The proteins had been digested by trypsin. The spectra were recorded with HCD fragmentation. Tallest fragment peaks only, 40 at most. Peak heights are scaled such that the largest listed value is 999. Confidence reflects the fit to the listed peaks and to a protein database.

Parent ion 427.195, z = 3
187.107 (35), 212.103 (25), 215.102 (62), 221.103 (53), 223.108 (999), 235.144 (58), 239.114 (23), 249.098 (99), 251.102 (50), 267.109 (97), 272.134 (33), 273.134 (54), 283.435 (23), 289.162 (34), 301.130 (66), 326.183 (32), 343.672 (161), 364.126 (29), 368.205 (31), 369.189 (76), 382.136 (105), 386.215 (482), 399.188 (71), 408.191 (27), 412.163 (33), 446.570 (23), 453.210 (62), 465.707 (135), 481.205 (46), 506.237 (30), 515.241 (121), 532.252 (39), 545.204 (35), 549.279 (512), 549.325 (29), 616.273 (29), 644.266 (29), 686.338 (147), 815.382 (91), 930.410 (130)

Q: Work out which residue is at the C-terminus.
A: Residue: arginine (R).

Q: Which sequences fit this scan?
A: SYVDEHYPNR (0.99)

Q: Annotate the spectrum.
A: 187.107 int(VD-CO), 212.103 int(PN), 215.102 int(VD), 223.108 a2, 239.114 int(EH-CO), 249.098 int(EH-H2O), 251.102 b2, 267.109 int(EH), 272.134 y2-NH3, 273.134 int(HY-CO), 289.162 y2, 301.130 int(HY), 343.672 y5++, 364.126 int(DEH-H2O), 368.205 y3-H2O, 369.189 y3-NH3, 382.136 int(DEH), 386.215 y3, 399.188 y6-H2O++, 408.191 y6++, 465.707 y7++, 481.205 int(VDEH), 506.237 y8-H2O++, 515.241 y8++, 532.252 y4-NH3, 549.279 y4, 686.338 y5, 815.382 y6, 930.410 y7

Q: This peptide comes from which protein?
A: Maltokinase (treS, Q8KAR7), residues 240 to 249.

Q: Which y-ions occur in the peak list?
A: y2, y3, y4, y5, y6, y7 and y8.